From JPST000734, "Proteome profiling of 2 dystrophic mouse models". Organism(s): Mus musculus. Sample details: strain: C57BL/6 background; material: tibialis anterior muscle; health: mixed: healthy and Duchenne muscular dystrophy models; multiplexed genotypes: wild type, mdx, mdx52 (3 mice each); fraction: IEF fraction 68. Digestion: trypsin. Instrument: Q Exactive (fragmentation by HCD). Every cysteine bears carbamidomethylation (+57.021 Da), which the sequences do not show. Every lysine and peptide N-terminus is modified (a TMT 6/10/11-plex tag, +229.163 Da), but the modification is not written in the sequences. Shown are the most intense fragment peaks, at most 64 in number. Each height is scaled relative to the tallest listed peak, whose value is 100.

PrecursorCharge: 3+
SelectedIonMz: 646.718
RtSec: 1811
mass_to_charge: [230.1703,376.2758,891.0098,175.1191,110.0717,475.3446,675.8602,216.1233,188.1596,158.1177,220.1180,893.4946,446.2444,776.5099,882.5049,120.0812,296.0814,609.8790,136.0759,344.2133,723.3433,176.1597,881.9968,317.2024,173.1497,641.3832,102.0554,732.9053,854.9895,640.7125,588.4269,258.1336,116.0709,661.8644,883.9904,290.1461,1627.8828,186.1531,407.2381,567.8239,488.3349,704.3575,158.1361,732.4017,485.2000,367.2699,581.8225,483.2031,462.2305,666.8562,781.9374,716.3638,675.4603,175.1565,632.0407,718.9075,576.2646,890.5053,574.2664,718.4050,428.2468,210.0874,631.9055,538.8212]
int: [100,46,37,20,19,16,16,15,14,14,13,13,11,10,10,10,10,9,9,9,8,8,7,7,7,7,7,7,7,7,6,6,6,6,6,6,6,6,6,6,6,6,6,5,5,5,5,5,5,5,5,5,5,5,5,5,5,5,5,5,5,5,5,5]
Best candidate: SETEKETSLVK (0.99)
Mods: only the fixed ones
Chemical formula: C76[13C]12H151N16[15N]3O28
Cleavages seen: 8 of 10
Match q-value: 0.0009
Protein: Centrosomal protein of 170 kDa (Cep170, Q6A065)
Organism: Mus musculus
Order taken from the database: T3-E4, K5-E6
Assignments: tag ion at 230.17, y1 at 376.28, y2 at 475.34, b8++ at 675.86, b2 at 446.24, y5 at 776.51, b1 at 317.20, imm. E at 102.06, b9++ isotope at 732.91, p-H2O+++ at 640.71, y3 at 588.43, b9++ at 732.40, b6++ at 581.82, b8-H2O++ at 666.86, b10++ at 781.94, y4 at 675.46, y7++ at 631.91